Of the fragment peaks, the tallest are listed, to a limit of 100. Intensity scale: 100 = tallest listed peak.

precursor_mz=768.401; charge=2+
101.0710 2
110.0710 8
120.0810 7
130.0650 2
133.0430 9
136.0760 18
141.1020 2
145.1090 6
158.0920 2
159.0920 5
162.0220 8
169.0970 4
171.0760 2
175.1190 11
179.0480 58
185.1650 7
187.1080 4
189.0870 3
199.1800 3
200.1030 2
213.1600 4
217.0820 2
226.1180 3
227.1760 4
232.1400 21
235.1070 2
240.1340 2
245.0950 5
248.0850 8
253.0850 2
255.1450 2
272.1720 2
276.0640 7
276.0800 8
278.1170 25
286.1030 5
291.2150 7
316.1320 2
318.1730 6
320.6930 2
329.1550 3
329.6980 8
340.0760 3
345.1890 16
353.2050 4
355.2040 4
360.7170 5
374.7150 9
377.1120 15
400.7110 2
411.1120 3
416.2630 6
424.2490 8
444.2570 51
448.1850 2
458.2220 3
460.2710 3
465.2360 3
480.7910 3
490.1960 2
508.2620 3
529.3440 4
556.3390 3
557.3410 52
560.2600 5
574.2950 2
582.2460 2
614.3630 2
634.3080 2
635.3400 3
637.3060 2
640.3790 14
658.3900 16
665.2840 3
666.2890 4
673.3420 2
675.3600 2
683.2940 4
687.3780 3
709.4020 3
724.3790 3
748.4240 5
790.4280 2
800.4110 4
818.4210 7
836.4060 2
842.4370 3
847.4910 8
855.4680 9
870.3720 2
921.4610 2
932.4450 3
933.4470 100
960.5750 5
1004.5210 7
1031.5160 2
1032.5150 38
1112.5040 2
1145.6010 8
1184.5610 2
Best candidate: (itraq4)-AEVITC(cam)DVLLVC(cam)
How sure: 0.99
Matched intensity: 59%; Bonds covered: 10 of 11; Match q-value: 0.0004; Source protein: Dihydrolipoyl dehydrogenase, mitochondrial (Dld, O08749); Protein positions: 301-312; Peptide ends: one end was not made by the enzyme; Residues whose order the peaks leave open: A1-E2
Fragment assignments: 179.05 = y1 +C(cam) | 278.12 = y2 +V | 345.19 = b2 +(itraq4)-AE | 444.26 = b3 +V | 557.34 = b4 +I | 658.39 = b5 +T | 818.42 = b6 +C(cam) | 933.45 = b7 +D | 1032.52 = b8 +V | 1145.60 = b9 +L | 640.38 = b5-H2O | 800.41 = b6-H2O | 416.26 = a3 | 529.34 = a4 | 790.43 = a6 | 1004.52 = a8 | 185.17 = internal-VI-CO | 199.18 = internal-LL-CO | 213.16 = internal-VI | 227.18 = internal-LL | 276.06 = internal-C(cam)D | 377.11 = internal-TC(cam)D | 490.20 = internal-ITC(cam)D | 133.04 = imm. C(cam) | 145.11 = whole tag

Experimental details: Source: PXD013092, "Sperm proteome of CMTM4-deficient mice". Sample from Mus musculus. Sample conditions: material: sperm; itraq mix: Cmtm4 knockout and wild type. The protease used was trypsin. The instrument was Q Exactive.